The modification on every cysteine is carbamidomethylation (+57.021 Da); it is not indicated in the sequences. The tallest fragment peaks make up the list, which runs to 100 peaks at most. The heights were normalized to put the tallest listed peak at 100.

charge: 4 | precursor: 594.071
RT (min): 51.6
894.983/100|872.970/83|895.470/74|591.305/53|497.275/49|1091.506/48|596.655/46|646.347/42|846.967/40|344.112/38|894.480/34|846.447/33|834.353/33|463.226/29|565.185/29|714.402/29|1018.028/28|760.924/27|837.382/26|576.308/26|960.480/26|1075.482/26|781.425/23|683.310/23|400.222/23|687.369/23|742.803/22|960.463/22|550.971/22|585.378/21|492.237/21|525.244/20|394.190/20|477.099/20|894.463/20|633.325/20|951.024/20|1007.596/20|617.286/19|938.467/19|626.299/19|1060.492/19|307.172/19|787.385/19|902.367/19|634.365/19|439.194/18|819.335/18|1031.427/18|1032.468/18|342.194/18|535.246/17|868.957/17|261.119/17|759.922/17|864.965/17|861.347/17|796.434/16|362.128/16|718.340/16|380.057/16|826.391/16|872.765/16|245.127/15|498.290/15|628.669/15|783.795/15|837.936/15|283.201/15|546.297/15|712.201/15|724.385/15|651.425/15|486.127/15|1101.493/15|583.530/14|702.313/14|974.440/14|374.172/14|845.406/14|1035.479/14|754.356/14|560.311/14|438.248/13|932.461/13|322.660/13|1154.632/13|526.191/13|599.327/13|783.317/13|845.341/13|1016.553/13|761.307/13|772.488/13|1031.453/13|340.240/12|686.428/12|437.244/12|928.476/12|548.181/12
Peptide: not identified

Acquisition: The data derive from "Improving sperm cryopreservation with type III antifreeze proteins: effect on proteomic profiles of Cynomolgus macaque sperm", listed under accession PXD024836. Conditions of this sample: organism: Macaca fascicularis; material: sperm. Cleaved with trypsin. Run on timsTOF Pro.